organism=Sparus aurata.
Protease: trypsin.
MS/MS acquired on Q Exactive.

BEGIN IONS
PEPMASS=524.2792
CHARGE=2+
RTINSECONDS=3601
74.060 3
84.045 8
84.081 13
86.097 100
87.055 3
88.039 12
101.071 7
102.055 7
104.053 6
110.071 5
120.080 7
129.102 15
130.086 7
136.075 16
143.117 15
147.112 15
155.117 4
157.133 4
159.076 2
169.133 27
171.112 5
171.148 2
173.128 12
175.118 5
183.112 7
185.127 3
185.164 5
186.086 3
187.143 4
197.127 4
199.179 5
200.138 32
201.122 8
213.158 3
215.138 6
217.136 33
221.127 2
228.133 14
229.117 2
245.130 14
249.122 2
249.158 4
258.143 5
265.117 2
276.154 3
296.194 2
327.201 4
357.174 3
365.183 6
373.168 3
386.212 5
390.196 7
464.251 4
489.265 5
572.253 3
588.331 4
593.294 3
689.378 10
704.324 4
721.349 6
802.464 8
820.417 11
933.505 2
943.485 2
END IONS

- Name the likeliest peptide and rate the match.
  1) NLVQEVSMK, firm

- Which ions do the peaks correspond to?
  {"immonium L/I": 86.097, "a2+": 200.138, "y1-H2O+": 129.102, "y1+": 147.112, "b2+": 228.133, "immonium K-NH3": 84.081, "y7+": 820.417, "immonium E-H2O": 84.045, "y1-NH3+": 130.086, "immonium E": 102.055, "immonium Q": 101.071, "immonium M": 104.053, "y6+": 721.349, "y3+": 365.183, "y6-NH3+": 704.324, "y4+": 464.251, "b3+": 327.201, "int(VQE)": 357.174, "a1+": 87.055, "y5+": 593.294, "y8+": 933.505}
Further peaks fit a co-eluting peptide: IMITVVNEK, charge 2, m/z 523.80; its peaks: b2+ 245.130, y2+ 276.154, y3+ 390.196, y4+ 489.265, y5+ 588.331, y6+ 689.378, y7+ 802.464